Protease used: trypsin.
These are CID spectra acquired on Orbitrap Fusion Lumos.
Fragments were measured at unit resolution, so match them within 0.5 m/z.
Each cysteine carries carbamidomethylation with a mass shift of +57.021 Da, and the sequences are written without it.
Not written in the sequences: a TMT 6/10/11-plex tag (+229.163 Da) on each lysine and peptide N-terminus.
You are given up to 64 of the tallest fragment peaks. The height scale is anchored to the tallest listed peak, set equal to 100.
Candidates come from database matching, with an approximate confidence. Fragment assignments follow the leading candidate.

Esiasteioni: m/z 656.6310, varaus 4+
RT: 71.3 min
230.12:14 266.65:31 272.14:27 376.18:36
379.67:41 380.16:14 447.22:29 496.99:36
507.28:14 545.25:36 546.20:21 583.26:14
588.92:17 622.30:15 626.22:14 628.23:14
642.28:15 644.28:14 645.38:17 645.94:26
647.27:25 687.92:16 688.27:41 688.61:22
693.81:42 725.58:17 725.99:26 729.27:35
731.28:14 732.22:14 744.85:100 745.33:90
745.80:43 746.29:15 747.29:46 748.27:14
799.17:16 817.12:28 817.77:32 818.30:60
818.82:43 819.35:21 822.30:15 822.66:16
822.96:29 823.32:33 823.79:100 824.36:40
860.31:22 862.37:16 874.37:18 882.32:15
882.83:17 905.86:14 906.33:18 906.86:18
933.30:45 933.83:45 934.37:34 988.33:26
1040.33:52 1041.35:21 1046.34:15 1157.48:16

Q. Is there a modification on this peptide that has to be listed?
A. No, none to report.

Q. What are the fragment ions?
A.
266.65  y2^2
744.85  y8^2
496.99  y8^3
818.30  y9^2
882.83  y10^2
588.92  y10^3
1040.33  y13^2
693.81  y13^3
732.22  y14^3
545.25  b3
747.29  b5
933.30  b12^2
860.31  b6 or b11-18^2
748.27  b5 iso1

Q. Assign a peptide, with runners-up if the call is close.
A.
1. SLDTTLQFPFKEPEKR, 99%

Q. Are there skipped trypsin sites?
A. n = 2; after K11 and K15.

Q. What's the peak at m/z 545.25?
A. m/z 545.25 is b3: the first 3 residues (SLD), charge 1+.

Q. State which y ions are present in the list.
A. y2, y8, y9, y10, y13 and y14.